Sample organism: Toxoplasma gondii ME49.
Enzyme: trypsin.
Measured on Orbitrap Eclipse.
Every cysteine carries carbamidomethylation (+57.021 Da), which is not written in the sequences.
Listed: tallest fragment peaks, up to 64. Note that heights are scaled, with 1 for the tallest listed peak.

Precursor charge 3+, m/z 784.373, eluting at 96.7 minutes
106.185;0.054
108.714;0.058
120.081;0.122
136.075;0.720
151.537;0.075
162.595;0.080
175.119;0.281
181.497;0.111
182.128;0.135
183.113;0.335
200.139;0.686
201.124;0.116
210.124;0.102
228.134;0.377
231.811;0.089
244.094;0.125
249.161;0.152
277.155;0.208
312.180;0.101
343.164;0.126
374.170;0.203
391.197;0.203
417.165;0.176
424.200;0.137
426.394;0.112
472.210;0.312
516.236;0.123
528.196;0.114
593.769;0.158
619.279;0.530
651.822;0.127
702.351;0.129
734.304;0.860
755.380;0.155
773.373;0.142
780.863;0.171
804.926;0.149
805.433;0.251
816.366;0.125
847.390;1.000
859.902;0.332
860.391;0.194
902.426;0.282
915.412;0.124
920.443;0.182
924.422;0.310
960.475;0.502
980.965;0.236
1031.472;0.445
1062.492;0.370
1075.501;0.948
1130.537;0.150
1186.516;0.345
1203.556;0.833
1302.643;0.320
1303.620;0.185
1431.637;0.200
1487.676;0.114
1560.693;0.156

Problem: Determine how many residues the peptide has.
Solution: 19 residues.

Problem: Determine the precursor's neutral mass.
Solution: That works out to 2350.097 Da: (m/z − 1.00728) × 3.

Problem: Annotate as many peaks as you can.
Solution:
- y6+, 847.39
- y8+, 1075.50
- y5+, 734.30
- y9+, 1203.56
- Y immonium, 136.08
- a2+, 200.14
- y4+, 619.28
- y7+, 960.48
- b9-H2O+, 1031.47
- b2+, 228.13
- y17++, 1062.49
- y9-NH3+, 1186.52
- y14++, 859.90
- y10+, 1302.64
- y3+, 472.21
- y15++, 924.42
- b8-H2O+, 902.43
- y1+, 175.12
- y16++, 980.97
- internal YL, 277.16
- b3-NH3+, 374.17
- b3+, 391.20
- b8+, 920.44
- internal ESAE, 417.17
- y12++, 780.86
- y9-NH3++, 593.77
- y12+, 1560.69
- internal YL-CO, 249.16
- b10-H2O+, 1130.54
- b7-H2O+, 773.37
- y6++, 424.20
- b6-H2O+, 702.35
- y10++, 651.82
- internal VQD, 343.16
- y13++, 816.37
- internal QD, 244.09
- y15-H2O++, 915.41
- F immonium, 120.08
- b13-NH3+, 1487.68
- b2-H2O+, 210.12
- y2+, 312.18

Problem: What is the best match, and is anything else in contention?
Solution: QVYLESAEEVQDILDFCHR
Match probability: 99%

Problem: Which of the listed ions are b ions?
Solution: b2, b3 and b8.